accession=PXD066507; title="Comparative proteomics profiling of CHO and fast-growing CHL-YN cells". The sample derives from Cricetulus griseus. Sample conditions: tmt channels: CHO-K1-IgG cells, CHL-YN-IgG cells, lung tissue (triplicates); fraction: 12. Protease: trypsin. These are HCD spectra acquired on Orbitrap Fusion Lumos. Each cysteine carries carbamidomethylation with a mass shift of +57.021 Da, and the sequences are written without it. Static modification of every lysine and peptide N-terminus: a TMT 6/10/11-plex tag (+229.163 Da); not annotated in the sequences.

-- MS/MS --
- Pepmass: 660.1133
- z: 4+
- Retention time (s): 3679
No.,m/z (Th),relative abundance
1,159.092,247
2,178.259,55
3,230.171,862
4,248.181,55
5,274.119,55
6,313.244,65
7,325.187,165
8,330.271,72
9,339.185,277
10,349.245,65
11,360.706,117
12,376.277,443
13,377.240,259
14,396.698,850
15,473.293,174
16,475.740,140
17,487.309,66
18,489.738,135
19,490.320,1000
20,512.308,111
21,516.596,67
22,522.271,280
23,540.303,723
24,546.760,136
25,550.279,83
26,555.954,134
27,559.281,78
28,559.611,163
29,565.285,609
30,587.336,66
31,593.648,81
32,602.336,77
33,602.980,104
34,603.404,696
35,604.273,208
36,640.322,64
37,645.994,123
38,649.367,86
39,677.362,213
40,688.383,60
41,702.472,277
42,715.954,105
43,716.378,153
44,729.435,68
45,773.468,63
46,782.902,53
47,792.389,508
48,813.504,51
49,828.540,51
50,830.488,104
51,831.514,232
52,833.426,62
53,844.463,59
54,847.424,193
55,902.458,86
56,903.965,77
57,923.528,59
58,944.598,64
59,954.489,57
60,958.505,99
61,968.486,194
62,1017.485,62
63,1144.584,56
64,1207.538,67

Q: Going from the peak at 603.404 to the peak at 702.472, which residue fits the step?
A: With a residue mass of 99.068, valine (V) matches the gap of 99.068.

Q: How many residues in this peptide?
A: Length: 15 residues.

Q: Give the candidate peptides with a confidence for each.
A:
  FYHDWNDKEIEVLNK	secure

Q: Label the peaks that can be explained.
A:
159.092	immonium W
230.171	whole tag
339.185	b3^2+
349.245	a1
376.277	y1
377.240	b1
396.698	b4^2+
473.293	y2-NH3
487.309	internal KE
489.738	b5^2+
490.320	y2
512.308	a2
522.271	b8^3+
540.303	b2
546.760	b6^2+
565.285	b9^3+
587.336	internal NDK
602.336	internal DKE
602.980	b10^3+
603.404	y3
604.273	b7^2+
645.994	b11^3+
649.367	a3
677.362	b3
702.472	y4
715.954	y8^2+
716.378	internal NDKE
729.435	internal KEIE
773.468	y9^2+
782.902	b8^2+
792.389	b4
813.504	y5-H2O
830.488	y10^2+
831.514	y5
847.424	b9^2+
903.965	b10^2+
923.528	y11^2+
944.598	y6
968.486	b11^2+
1207.538	b7

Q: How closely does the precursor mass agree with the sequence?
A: The error is +1.3 ppm relative to the theoretical m/z of 660.1125.

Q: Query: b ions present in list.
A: b1, b2, b3, b4, b5, b6, b7, b8, b9, b10 and b11.